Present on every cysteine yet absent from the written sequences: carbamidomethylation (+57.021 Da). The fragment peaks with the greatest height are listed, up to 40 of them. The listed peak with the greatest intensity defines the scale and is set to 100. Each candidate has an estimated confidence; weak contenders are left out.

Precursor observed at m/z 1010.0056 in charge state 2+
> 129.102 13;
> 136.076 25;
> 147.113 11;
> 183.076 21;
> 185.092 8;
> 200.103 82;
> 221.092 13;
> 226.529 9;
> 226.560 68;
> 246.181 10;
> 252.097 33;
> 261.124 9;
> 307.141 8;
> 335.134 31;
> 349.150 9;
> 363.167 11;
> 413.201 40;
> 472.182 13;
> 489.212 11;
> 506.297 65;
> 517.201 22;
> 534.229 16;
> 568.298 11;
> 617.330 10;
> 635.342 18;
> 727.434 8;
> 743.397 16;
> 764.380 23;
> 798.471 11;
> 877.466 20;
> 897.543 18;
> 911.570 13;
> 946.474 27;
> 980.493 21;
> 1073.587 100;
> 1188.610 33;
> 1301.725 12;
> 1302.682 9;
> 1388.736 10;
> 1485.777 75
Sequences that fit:
1. AQYGNPSLDPVIEEPYVK: 99%
Chemical formula: C92H139N21O30
Calculated monoisotopic mass: 2017.9997 Da
Explained intensity: 73%
Cleavages seen: 12 of 17
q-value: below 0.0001
Protein: PpiC domain-containing protein (Ferpe_1476, H9UDF2)
Protein positions: 88-105
Cleavage: one end was not made by the enzyme
Fragment ions: 129.102 -> y1-H2O | 136.076 -> Y immonium | 147.113 -> y1 | 183.076 -> b2-NH3 | 185.092 -> internal-PS | 200.103 -> b2 | 221.092 -> internal-YG | 246.181 -> y2 | 261.124 -> internal-PY | 335.134 -> internal-YGN | 349.150 -> internal-QYG | 363.167 -> b3 | 413.201 -> internal-PSLD | 506.297 -> y4 | 517.201 -> b5-NH3 | 534.229 -> b5 | 568.298 -> internal-PVIEE | 617.330 -> y5-H2O | 635.342 -> y5 | 743.397 -> y13^2 | 764.380 -> y6 | 877.466 -> y7 | 1073.587 -> y9 | 1188.610 -> y10 | 1388.736 -> y12 | 1485.777 -> y13

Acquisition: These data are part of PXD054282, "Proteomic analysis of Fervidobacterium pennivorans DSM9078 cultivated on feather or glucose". The biological material was derived from Fervidobacterium pennivorans DSM 9078. Sample conditions: strain: DSM 9078; genome: CP003260. The protease used was trypsin. Data were collected on Orbitrap Exploris 480.